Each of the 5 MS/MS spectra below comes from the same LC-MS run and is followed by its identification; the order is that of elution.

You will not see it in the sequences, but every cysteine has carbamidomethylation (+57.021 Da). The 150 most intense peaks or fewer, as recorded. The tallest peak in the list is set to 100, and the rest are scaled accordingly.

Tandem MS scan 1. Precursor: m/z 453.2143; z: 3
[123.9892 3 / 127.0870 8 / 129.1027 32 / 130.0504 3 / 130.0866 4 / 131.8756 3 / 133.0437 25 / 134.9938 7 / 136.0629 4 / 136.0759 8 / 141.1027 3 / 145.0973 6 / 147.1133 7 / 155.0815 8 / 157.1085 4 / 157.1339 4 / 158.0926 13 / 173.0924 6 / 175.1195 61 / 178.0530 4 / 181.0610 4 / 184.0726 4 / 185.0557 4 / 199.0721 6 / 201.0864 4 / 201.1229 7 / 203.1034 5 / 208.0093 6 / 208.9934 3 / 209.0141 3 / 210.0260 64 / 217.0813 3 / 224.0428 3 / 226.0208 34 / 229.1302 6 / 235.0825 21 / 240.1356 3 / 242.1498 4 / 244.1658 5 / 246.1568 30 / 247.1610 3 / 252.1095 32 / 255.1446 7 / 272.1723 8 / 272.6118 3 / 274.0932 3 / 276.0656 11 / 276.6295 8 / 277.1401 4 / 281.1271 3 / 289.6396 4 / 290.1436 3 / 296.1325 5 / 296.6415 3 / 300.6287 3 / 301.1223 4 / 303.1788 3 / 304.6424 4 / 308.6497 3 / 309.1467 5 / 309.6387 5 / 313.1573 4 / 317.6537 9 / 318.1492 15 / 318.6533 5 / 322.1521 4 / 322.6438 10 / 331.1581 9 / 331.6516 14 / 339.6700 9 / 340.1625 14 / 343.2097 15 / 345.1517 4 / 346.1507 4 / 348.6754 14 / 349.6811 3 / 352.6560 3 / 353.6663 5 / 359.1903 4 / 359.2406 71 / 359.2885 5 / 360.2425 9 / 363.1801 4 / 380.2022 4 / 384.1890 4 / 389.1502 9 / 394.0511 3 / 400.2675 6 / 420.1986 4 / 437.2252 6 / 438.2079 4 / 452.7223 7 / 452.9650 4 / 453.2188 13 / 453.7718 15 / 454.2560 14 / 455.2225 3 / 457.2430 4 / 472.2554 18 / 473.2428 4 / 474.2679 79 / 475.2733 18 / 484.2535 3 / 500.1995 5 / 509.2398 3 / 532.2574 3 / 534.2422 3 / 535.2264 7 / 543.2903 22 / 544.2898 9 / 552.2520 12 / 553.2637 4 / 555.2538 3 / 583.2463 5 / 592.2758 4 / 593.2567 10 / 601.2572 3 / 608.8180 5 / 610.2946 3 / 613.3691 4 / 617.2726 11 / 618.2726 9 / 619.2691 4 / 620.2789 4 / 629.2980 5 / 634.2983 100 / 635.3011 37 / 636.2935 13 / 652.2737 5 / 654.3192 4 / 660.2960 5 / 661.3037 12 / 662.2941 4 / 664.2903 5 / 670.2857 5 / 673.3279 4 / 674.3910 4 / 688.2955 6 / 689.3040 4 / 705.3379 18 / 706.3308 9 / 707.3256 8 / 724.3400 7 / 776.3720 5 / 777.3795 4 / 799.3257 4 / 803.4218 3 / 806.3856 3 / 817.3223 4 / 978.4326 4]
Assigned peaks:
175.12	y1 +R
246.16	y2 +A
359.24	y3 +L
474.27	y4 +D
634.30	y5 +C
317.65	y5++
705.34	y6 +A
806.39	y7 +T
978.43	y9 +GD
252.11	b2 +NH
380.20	b3 +K
437.23	b4 +G
552.25	b5 +D
276.63	b5++
724.34	b7 +TA
500.20	b9++ +CD
157.11	y1-H2O
158.09	y1-NH3
229.13	y2-NH3
457.24	y4-NH3
617.27	y5-NH3
308.65	y5-H2O++
235.08	b2-NH3
363.18	b3-NH3
420.20	b4-NH3
534.24	b5-H2O
535.23	b5-NH3
318.15	b6-H2O++
706.33	b7-H2O
353.67	b7-H2O++
145.10	int TA-CO
155.08	int TA-H2O
173.09	int TA
199.07	int DT-H2O
217.08	int DT
276.07	int CD
389.15	int CDL
438.21	int HKGD
133.04	C(cam) immonium
247.16	y2 13C
318.65	b6-H2O++ 13C
360.24	y3 13C
475.27	y4 13C
618.27	y5-NH3 13C
635.30	y5 13C
Best candidate: NHKGDTACDLAR
Confidence in the match: secure
Close rivals: none
Explained intensity: 50%
Taxon: Homo sapiens
Neutral mass: 1356.621 Da
Stretches of unproven order: N1-H2

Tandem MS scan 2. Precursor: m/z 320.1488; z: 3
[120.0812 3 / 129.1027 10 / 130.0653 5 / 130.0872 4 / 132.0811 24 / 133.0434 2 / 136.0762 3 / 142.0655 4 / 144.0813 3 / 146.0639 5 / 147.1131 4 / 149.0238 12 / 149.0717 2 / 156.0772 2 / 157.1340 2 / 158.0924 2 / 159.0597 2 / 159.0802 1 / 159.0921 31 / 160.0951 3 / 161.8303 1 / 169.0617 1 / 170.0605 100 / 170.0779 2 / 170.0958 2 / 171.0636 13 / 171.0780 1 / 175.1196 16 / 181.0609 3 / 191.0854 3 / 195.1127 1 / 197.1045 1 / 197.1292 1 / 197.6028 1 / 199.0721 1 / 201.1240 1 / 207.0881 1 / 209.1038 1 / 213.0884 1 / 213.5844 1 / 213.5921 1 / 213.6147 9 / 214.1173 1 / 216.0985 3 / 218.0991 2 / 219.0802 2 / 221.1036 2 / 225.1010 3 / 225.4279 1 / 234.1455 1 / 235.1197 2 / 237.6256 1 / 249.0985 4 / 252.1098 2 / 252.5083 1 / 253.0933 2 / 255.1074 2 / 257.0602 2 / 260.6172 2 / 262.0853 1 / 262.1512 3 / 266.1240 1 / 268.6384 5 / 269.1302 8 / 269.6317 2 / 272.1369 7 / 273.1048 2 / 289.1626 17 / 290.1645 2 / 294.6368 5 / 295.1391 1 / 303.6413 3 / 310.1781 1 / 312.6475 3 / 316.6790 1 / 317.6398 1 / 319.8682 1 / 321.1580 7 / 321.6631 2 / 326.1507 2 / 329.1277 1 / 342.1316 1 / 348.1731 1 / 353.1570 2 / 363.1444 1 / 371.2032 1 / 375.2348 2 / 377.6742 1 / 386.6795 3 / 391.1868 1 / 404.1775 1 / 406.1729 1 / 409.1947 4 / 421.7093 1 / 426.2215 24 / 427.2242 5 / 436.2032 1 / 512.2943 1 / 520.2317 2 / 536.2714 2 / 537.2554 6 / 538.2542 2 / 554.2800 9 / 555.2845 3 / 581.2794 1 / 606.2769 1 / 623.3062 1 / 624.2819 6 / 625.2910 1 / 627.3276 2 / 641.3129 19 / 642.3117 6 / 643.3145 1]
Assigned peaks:
175.12	y1 +R
289.16	y2 +N
426.22	y3 +H
213.61	y3++
554.28	y4 +Q
641.31	y5 +S
386.68	y6++ +M
158.09	y1-NH3
272.14	y2-NH3
409.19	y3-NH3
536.27	y4-H2O
537.26	y4-NH3
269.13	y4-NH3++
623.31	y5-H2O
624.28	y5-NH3
312.65	y5-NH3++
377.67	y6-H2O++
353.16	int SQH
159.09	W immonium
160.10	W immonium 13C
214.12	y3++ 13C
269.63	y4-NH3++ 13C
290.16	y2 13C
427.22	y3 13C
538.25	y4-NH3 13C
555.28	y4 13C
625.29	y5-NH3 13C
642.31	y5 13C
643.31	y5 13C2
Best candidate: WMSQHNR
Confidence in the match: secure
Close rivals: none
Explained intensity: 39%
Taxon: Homo sapiens
Neutral mass: 957.425 Da
Stretches of unproven order: none

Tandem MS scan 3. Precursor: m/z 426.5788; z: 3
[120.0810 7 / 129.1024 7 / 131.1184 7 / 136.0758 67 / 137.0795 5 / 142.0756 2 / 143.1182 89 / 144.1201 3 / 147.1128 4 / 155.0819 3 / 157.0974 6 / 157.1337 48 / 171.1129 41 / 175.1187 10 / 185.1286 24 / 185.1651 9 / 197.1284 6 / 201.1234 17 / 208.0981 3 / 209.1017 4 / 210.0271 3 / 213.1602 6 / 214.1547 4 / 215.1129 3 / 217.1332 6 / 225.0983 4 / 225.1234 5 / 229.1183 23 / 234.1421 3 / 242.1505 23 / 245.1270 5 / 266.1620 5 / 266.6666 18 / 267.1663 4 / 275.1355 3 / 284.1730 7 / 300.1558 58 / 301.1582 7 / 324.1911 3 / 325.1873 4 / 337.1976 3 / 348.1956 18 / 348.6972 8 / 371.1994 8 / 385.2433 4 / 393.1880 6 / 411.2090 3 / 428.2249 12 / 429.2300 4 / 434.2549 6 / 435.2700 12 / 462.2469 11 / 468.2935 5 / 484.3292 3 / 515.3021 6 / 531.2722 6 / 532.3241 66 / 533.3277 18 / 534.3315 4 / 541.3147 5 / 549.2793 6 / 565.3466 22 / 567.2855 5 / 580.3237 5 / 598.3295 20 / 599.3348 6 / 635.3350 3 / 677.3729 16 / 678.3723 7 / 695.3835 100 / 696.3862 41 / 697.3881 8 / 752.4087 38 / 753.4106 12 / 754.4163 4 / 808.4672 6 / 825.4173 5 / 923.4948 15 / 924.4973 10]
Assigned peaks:
147.11	y1 +K
234.14	y2 +S
371.20	y3 +H
428.22	y4 +G
541.31	y5 +L
598.33	y6 +G
695.38	y7 +P
348.20	y7++
808.47	y8 +L
923.49	y9 +D
462.25	y9++
171.11	b2 +AV
242.15	b3 +A
129.10	y1-H2O
580.32	y6-H2O
677.37	y7-H2O
143.12	a2
214.15	a3
300.16	int AID
325.19	int PGLG
549.28	int PGLGHS
144.12	a2 13C
301.16	int AID 13C
348.70	y7++ 13C
429.23	y4 13C
599.33	y6 13C
678.37	y7-H2O 13C
696.39	y7 13C
697.39	y7 13C2
924.50	y9 13C
Best candidate: AVAIDLPGLGHSK
Confidence in the match: secure
Close rivals: none
Explained intensity: 50%
Taxon: Homo sapiens
Neutral mass: 1276.715 Da
Stretches of unproven order: A1-V2

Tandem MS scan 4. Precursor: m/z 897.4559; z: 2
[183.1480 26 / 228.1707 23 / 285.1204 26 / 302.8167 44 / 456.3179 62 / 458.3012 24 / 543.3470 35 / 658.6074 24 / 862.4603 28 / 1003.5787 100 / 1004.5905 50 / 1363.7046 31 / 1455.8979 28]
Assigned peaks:
456.32	y4
543.35	y5 +S
1003.58	y9
1363.70	y12 +TQM
228.17	y2-H2O
285.12	b3-H2O
1004.59	y9 13C
Best candidate: SSQGATQMPLYSSPIVK
Confidence in the match: probable
Close rivals: none
Explained intensity: 65%
Taxon: Homo sapiens
Neutral mass: 1792.897 Da
Stretches of unproven order: S1-A5, T6-M8, P9-S12, P14-K17

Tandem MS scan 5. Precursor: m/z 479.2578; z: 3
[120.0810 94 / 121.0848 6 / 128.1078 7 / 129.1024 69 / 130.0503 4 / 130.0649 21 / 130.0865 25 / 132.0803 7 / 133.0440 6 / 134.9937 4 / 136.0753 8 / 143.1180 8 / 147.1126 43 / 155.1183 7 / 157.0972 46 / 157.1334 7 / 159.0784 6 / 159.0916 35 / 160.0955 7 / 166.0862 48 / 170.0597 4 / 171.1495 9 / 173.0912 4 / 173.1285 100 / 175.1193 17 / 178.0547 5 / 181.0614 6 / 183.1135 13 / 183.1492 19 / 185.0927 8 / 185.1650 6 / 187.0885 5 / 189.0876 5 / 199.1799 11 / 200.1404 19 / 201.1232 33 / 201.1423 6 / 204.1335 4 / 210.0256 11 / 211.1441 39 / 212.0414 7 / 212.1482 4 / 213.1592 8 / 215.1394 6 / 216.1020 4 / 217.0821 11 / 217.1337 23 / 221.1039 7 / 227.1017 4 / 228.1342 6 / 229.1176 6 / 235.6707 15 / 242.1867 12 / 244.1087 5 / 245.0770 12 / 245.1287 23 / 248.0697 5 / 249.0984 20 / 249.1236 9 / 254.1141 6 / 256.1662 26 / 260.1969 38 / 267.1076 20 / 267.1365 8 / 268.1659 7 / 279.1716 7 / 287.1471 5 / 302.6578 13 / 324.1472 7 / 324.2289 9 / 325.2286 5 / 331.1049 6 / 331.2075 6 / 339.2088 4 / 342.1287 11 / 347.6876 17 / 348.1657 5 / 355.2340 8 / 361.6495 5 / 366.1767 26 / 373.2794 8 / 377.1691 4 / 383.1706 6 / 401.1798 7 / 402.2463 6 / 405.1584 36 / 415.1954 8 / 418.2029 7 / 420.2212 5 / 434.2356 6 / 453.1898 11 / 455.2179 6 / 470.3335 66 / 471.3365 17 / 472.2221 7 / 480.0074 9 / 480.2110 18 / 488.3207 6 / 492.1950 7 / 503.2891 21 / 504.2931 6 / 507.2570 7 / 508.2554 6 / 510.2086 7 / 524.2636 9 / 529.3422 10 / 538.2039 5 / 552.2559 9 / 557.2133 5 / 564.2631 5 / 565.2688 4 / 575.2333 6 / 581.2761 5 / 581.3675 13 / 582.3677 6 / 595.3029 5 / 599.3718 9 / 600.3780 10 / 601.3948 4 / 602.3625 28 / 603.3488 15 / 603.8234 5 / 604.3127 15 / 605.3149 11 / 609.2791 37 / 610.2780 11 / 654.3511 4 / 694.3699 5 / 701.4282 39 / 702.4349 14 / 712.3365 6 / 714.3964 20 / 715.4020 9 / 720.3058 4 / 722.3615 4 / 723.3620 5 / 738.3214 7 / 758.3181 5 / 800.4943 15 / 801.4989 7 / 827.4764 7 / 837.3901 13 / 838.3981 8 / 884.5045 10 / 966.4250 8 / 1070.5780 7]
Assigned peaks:
147.11	y1 +K
260.20	y2 +L
373.28	y3 +L
470.33	y4 +P
235.67	y4++
599.37	y5 +E
714.40	y6 +D
827.48	y7 +L
884.50	y8 +G
1070.58	y9 +W
229.12	b2 +VE
366.18	b3 +H
552.26	b4 +W
609.28	b5 +G
722.36	b6 +L
837.39	b7 +D
966.43	b8 +E
129.10	y1-H2O
130.09	y1-NH3
242.19	y2-H2O
581.37	y5-H2O
434.24	y8-NH3++
348.17	b3-H2O
201.12	a2
524.26	a4
694.37	a6
324.23	int PLL
342.13	int DEP
453.19	int EHW
510.21	int EHWG
159.09	W immonium
160.10	W immonium 13C
471.34	y4 13C
582.37	y5-H2O 13C
610.28	b5 13C
715.40	y6 13C
838.40	b7 13C
Best candidate: VEHWGLDEPLLK
Confidence in the match: secure
Close rivals: none
Explained intensity: 33%
Neutral mass: 1434.752 Da
Stretches of unproven order: V1-E2

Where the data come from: Taxonomy: Homo sapiens. Tissue lysed in 1% sodium deoxycholate, top-12 serum protein depletion, reduction, alkylation, trypsin in-solution digestion, C18 desalting; nanoLC (Easy-nLC1200, C18) coupled to Q Exactive HF, label-free DDA. The sample: material: subcutaneous abdominal adipose tissue; clinical group: morbid obesity; time: baseline (at surgery). The protein sample was treated with trypsin for digestion. Instrument = Q Exactive HF; fragmentation = HCD.